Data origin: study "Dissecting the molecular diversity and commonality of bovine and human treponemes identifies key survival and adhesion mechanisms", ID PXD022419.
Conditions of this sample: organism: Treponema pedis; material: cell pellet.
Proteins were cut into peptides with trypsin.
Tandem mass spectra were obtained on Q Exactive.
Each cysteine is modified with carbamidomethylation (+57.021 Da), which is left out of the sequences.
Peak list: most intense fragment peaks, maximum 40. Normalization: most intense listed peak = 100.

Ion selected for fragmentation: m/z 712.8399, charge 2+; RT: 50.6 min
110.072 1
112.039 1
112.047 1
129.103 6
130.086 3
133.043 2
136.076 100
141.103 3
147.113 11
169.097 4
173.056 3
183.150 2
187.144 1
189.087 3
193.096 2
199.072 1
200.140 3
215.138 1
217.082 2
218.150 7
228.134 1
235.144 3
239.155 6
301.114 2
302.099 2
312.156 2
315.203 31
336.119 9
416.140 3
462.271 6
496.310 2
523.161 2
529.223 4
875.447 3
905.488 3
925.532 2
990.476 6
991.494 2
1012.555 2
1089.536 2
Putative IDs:
1. DGYVDGENLFPAK: 99%
Mods: none
Share of listed intensity explained: 81%
Bond coverage: 8 of 12
Source protein: Lipoprotein (TPE_0614, S5ZSP2)
Position in protein: 382-394
Measured neutral mass: 1423.665 Da
Order taken from the database: D1-G2, G6-L9
What each peak is: 129.103: y1-H2O+; 130.086: y1-NH3+; 136.076: imm. Y; 141.103: internal PA-CO; 147.113: y1+; 169.097: internal PA; 173.056: b2+; 200.140: y2-H2O+; 218.150: y2+; 228.134: internal NL; 301.114: internal GEN; 302.099: internal DGE; 315.203: y3+; 336.119: b3+; 416.140: internal DGEN; 462.271: y4+; 875.447: y8+; 990.476: y9+